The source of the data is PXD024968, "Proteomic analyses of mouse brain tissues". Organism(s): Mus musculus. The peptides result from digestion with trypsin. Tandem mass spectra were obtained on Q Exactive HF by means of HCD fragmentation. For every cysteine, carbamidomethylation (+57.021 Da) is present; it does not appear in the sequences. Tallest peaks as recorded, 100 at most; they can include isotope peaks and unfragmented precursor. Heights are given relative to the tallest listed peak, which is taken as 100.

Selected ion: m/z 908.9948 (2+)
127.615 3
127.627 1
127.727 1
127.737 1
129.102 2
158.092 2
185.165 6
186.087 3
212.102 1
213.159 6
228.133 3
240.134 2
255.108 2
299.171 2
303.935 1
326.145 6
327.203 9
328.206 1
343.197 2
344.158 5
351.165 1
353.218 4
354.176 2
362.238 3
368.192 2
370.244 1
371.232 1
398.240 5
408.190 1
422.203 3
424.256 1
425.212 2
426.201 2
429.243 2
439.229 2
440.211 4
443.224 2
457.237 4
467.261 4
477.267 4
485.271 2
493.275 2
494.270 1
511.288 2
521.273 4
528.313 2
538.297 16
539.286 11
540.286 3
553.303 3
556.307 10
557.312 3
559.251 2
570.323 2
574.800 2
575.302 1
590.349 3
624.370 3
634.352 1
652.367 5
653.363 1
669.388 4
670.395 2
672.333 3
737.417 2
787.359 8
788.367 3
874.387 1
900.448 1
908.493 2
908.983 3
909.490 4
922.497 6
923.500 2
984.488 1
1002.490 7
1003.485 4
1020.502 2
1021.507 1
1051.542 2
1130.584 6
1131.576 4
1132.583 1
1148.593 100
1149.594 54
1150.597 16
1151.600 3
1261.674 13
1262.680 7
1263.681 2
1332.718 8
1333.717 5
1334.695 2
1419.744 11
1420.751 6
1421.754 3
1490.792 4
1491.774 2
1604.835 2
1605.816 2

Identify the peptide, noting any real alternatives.
VLNASAIPEGQFIDSKK [99%]

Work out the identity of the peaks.
y1-H2O 129.10, internal NA-CO 158.09, a2 185.17, internal NA 186.09, b2 213.16, internal LN 228.13, internal LNA 299.17, b3 327.20, b3 M+1 328.21, internal ASAI 343.20, internal NASA 344.16, y3 362.24, a4 370.24, b4 398.24, b5-H2O 467.26, y4 477.27, b5 485.27, a6 528.31, b6-H2O 538.30, b6-NH3 539.29, b6-NH3 M+1 540.29, b6 556.31, b6 M+1 557.31, internal PEGQF 559.25, y10 2+ 574.80, y10 2+ M+1 575.30, y5 590.35, b7-NH3 652.37, b7 669.39, b7 M+1 670.40, internal PEGQFI 672.33, y6 737.42, y8 922.50, y8 M+1 923.50, y9 1051.54, y10-H2O 1130.58, y10 1148.59, y10 M+1 1149.59, y10 M+2 1150.60, y10 M+3 1151.60, y11 1261.67, y11 M+1 1262.68, y11 M+2 1263.68, y12 1332.72, y12 M+1 1333.72, y13 1419.74, y13 M+1 1420.75, y13 M+2 1421.75, y14 1490.79, y15 1604.84

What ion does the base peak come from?
m/z 1148.593: y10, the last 10 residues (PEGQFIDSKK), charge 1+.